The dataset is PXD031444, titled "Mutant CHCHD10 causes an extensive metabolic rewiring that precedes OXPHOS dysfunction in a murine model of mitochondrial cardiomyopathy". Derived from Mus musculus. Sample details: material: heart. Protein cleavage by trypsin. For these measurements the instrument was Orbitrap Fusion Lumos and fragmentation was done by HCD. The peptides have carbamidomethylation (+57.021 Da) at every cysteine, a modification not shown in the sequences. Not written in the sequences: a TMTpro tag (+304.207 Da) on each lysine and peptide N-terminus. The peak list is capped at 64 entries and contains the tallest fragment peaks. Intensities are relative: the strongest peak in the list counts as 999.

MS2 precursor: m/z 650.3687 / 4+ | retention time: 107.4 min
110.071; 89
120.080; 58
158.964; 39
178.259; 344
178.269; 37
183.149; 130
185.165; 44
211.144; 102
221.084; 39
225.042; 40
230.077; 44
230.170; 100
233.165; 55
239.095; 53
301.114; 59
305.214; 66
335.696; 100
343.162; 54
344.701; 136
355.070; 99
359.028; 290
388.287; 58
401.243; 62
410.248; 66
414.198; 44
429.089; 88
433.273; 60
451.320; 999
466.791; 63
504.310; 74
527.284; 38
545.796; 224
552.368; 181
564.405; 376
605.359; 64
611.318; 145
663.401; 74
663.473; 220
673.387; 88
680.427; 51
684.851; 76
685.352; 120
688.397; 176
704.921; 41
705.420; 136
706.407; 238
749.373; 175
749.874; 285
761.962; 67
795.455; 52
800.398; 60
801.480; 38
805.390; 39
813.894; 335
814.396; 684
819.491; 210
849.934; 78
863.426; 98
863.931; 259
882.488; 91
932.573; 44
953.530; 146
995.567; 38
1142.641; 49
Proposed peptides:
1. ASITFEHMFEEVPIVIK, probability 99%
Modified residues: only the fixed ones
Matched intensity: 40%
Backbone bonds with an ion: 10 of 16
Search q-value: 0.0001
Protein: Eukaryotic translation initiation factor 3 subunit H (Eif3h, Q91WK2)
Protein positions: 190-206
Marked peaks:
immonium H 110.071
immonium F 120.080
whole tag 305.214
y1 451.320
b7++ 545.796
y2 564.405
b8++ 611.318
y3 663.473
b9++ 684.851
b9++ 13C 685.352
b10++ 749.373
b10++ 13C 749.874
b11++ 813.894
b12++ 863.426
b6 953.530
Another precursor seems to contribute: QATTIIADNIIFLSDQTK (4+), giving b2 504.310, y2 552.368, b3 605.359, y3 680.427, b4 706.407, y4 795.455, b5 819.491, y5 882.488, b6 932.573, y6 995.567, y7 1142.641